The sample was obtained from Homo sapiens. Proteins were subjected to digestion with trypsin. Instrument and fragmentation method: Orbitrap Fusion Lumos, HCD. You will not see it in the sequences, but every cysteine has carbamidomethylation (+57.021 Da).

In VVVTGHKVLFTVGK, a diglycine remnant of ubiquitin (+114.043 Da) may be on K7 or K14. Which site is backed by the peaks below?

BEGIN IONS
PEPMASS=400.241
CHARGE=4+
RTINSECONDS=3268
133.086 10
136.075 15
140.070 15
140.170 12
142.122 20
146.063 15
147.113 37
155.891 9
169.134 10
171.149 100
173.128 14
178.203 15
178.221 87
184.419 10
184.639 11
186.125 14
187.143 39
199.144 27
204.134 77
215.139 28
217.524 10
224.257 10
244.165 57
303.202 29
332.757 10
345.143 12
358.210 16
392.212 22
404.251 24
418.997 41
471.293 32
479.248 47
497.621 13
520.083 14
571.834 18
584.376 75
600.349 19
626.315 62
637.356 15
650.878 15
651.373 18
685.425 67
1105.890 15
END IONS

Putting the modification on K7 matches y1 at 147.113, y2 at 204.134 and y3 at 303.202; putting it on K14 does not. Modified at K7: VVVTGHK[GG]VLFTVGK.

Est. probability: 99%
Ion assignments:
ion	m/z
y1	147.113
y2	204.134
y3	303.202
y4	404.251
y9++	571.834
y10++	600.349
y11++	650.878
b2	199.144
y2-H2O	186.125
a2	171.149
y11++ 13C	651.373